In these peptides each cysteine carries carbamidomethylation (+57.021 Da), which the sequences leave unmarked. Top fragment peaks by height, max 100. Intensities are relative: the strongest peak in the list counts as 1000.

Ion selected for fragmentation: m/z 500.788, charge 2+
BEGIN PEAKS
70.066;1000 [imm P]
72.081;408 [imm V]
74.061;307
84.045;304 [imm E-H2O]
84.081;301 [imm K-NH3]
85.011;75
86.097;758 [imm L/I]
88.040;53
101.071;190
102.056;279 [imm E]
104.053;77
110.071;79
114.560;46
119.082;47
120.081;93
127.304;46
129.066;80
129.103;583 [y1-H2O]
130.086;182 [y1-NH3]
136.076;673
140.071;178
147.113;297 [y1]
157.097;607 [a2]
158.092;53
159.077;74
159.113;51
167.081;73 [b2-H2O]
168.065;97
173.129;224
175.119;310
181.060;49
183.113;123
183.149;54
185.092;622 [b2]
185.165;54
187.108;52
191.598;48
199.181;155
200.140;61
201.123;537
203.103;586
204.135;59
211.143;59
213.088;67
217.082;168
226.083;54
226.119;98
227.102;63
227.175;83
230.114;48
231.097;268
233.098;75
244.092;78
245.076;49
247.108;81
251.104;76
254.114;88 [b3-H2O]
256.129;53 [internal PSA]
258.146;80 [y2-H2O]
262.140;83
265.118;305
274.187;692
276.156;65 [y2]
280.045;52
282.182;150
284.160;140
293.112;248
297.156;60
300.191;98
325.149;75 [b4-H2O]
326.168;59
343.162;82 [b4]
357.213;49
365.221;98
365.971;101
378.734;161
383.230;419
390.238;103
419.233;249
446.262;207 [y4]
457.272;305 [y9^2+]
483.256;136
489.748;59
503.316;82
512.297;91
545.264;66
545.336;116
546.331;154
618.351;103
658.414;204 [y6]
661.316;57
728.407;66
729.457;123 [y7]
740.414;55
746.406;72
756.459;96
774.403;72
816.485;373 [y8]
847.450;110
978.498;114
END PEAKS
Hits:
  SPSAIVGLEK | high, 99%
Intensity explained: 41% | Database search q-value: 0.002 | From protein: Pyruvate kinase (pyk, Q99TG5) | Organism: Staphylococcus aureus | Measured neutral mass: 999.561 Da | Termini: one end was not made by the enzyme | Stretches of unproven order: I5-V6, G7-L8

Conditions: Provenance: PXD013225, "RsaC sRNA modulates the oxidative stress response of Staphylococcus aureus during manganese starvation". Sample: Staphylococcus aureus. Conditions of this sample: material: cytoplasmic proteins; method: label-free nanoLC-MS/MS. Digest: trypsin.